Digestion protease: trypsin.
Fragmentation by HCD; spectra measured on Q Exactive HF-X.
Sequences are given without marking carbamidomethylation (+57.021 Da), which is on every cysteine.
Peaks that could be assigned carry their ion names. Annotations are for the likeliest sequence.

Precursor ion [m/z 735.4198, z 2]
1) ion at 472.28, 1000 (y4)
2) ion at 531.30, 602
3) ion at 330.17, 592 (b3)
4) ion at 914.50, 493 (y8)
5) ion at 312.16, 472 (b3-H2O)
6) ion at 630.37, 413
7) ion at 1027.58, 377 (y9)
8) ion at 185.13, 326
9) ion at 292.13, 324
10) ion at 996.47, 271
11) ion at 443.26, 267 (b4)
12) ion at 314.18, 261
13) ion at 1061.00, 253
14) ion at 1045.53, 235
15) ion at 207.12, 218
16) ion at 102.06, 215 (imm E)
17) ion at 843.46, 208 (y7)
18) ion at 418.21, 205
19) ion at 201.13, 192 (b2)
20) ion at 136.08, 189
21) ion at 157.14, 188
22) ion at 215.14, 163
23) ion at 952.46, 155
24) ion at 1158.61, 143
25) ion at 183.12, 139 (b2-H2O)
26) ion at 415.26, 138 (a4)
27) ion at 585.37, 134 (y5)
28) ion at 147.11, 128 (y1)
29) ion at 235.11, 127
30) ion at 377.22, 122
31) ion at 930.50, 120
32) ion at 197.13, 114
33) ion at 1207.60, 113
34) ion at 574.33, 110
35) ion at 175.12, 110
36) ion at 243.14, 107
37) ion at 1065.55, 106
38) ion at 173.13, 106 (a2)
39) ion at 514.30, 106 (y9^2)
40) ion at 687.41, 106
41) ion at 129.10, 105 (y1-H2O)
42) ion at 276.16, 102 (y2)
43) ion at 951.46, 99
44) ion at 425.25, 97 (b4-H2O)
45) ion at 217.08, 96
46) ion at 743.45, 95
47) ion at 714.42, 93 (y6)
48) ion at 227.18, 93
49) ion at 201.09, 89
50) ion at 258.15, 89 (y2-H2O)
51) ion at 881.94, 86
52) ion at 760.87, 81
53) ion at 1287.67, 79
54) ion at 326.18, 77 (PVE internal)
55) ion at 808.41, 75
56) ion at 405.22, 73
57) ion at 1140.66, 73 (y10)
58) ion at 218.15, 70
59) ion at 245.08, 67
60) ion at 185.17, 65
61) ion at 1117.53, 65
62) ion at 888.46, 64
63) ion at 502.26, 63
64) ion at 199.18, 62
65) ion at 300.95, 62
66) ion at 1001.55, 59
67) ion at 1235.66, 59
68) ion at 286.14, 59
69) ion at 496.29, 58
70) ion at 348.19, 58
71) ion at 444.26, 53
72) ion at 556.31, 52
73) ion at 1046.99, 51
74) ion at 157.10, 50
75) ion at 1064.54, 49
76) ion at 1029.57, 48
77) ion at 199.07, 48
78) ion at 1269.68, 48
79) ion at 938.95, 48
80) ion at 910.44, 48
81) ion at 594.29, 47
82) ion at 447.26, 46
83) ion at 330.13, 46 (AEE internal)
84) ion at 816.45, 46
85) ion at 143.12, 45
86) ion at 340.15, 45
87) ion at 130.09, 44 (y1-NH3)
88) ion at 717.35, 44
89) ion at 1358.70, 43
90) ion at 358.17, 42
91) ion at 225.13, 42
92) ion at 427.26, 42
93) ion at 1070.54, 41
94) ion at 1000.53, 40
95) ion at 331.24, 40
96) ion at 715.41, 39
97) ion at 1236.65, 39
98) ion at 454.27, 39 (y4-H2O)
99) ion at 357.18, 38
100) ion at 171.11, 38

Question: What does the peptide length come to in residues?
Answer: The peptide is 13 residues long.

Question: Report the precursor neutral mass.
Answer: Applying (m/z − 1.00728) × 2 yields 1468.825 Da.

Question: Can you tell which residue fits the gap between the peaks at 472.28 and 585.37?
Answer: Taking the difference yields 113.09, in agreement with leucine or isoleucine (L/I), residue mass 113.08.

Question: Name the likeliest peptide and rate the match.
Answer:
* ISEILAEEIPVEK [99%]
Apparently also in the isolation window: LAELDNEINELAK/2 at m/z 736.40, with b2 = 185.13, y2 = 218.15, b3 = 314.18, y3 = 331.24, b4 = 427.26, y5 = 574.33, y6 = 687.41, y7 = 816.45, y8 = 930.50, y9 = 1045.53, y10 = 1158.61, y11 = 1287.67, y12 = 1358.70